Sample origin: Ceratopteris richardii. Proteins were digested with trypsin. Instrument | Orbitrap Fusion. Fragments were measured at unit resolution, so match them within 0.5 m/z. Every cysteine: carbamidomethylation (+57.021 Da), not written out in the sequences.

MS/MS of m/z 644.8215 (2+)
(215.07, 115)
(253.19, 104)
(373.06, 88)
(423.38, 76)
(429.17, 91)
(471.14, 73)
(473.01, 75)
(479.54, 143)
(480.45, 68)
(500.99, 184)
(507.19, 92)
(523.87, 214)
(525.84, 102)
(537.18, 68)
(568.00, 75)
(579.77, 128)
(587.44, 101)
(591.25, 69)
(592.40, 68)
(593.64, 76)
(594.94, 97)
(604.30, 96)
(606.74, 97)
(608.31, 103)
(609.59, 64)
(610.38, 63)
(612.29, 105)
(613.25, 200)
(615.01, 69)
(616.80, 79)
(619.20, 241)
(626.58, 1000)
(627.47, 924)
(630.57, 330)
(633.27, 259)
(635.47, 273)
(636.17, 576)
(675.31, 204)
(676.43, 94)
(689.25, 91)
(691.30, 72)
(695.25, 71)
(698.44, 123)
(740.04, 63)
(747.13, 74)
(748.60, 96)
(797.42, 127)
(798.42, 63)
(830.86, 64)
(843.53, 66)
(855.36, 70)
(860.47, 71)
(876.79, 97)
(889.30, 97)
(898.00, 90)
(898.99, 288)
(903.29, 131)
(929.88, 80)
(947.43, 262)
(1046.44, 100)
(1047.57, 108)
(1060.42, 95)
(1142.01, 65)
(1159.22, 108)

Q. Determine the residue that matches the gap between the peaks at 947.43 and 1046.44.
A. The distance between the peaks is 99.01, which fits the residue mass of valine (V), 99.07.

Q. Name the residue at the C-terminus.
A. Lysine (K)

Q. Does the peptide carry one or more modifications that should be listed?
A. None to report.

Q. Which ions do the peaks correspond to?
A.
675.31  y6+
860.47  y8+ +NA
947.43  y9+ +S
1046.44  y10+ +V
523.87  y10++
429.17  b4+
215.07  a2+
636.17  prec-H2O++
676.43  y6+ iso1

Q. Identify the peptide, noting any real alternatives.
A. ELVSNANDALDK
Chance of being right: 0.95
Runners-up: none in contention

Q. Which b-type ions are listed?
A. b4.